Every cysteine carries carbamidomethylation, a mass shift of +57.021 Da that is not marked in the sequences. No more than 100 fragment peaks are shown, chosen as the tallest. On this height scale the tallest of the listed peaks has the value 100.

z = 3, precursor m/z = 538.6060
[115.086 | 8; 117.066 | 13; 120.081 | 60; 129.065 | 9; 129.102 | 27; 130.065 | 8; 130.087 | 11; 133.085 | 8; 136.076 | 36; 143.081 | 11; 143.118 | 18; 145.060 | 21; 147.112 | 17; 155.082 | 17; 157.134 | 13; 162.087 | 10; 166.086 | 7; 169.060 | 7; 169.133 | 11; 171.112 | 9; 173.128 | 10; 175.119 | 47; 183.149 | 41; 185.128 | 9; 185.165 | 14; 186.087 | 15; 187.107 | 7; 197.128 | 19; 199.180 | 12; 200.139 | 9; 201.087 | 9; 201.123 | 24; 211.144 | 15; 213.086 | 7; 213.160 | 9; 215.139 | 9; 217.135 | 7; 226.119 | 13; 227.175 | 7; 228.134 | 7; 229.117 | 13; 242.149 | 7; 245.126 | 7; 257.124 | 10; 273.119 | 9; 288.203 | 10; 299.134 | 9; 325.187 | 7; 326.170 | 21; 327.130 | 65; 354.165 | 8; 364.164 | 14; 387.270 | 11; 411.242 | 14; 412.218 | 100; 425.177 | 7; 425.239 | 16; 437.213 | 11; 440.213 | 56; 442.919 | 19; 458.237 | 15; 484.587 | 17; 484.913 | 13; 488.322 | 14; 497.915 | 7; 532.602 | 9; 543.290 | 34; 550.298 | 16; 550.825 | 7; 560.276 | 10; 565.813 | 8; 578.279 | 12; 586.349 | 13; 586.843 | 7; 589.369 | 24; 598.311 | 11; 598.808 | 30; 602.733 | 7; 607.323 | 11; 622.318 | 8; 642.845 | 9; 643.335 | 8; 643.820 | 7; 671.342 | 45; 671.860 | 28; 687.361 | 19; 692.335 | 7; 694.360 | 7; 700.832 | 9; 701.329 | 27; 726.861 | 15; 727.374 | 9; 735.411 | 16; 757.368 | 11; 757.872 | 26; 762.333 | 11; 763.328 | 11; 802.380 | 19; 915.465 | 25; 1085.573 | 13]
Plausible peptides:
1) SGQGAQGILDHLFDR | near certain
Modifications: none
Formula: C69H108N22O23
Precursor mass error: +0.2 ppm
Matched intensity: 27%
Neutral mass: 1612.796 Da
Order not fixed by the main ion series: S1-G2, G4-A5, G7-I8, F13-D14
Peak annotations:
117.066: a2
120.081: Imm-F
145.060: b2
175.119: y1
245.126: a3
257.124: QGA internal
273.119: b3
437.213: y3
458.237: y7 2+
532.602: parent-H2O 3+
543.290: y9 2+
550.298: y4
598.311: y10-H2O 2+
598.808: y10-NH3 2+
607.323: y10 2+
671.342: y12 2+
687.361: y5
726.861: y13-NH3 2+
802.380: y6
915.465: y7
1085.573: y9

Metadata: Conditions of this sample: organism: Synechococcus; treatment: uninfected. Enzyme used for proteolysis: trypsin. Instrument and fragmentation method: Q Exactive, HCD.